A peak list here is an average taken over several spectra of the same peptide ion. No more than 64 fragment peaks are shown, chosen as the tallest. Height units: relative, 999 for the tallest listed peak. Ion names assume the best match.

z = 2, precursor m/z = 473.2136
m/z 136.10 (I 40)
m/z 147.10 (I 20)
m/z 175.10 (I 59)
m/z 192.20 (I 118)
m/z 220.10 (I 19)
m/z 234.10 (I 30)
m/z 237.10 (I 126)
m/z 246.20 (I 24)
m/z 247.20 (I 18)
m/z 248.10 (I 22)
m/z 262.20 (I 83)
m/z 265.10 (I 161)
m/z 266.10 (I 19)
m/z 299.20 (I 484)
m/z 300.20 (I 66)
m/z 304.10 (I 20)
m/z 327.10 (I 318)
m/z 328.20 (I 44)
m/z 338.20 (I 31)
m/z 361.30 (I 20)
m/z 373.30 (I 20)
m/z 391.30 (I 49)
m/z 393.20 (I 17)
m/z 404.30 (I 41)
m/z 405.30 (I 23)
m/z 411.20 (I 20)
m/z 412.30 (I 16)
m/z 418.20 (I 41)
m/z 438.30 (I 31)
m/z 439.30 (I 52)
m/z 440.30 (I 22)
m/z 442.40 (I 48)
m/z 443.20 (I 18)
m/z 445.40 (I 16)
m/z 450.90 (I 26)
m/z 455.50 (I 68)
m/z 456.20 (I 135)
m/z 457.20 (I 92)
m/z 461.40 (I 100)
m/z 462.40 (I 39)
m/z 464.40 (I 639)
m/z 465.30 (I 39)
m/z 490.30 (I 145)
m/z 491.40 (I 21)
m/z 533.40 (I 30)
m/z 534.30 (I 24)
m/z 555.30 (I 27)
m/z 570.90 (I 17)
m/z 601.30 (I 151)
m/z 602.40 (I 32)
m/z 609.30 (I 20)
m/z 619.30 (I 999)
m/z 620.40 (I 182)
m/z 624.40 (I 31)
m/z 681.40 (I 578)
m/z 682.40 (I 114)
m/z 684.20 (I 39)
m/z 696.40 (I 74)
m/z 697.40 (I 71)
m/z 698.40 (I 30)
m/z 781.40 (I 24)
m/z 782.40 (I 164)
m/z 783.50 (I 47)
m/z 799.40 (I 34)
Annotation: 147.10: y1+ +K; 262.20: y2+ +D; 391.30: y3+ +E; 490.30: y4+ +V; 619.30: y5+ +E; 782.40: y6+ +Y; 327.10: b2+ +YY; 456.20: b3+ +E; 555.30: b4+ +V; 799.40: b6+ +ED; 373.30: y3-H2O+; 601.30: y5-H2O+; 438.30: b3-H2O+; 781.40: b6-H2O+; 299.20: a2+; 464.40: precursor-H2O++; 491.40: y4+ M+1; 620.40: y5+ M+1; 783.50: y6+ M+1
Interpretation: YYEVEDK
P(correct): 99%
Theoretical neutral mass: 944.4127 Da; Protein: Apolipoprotein B (APOB, P11682); Location: 197-203; Order not fixed by the main ion series: none

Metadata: Source species: Gallus gallus. Fragmentation: CID. MS2 resolution: low (0.5 m/z tolerance).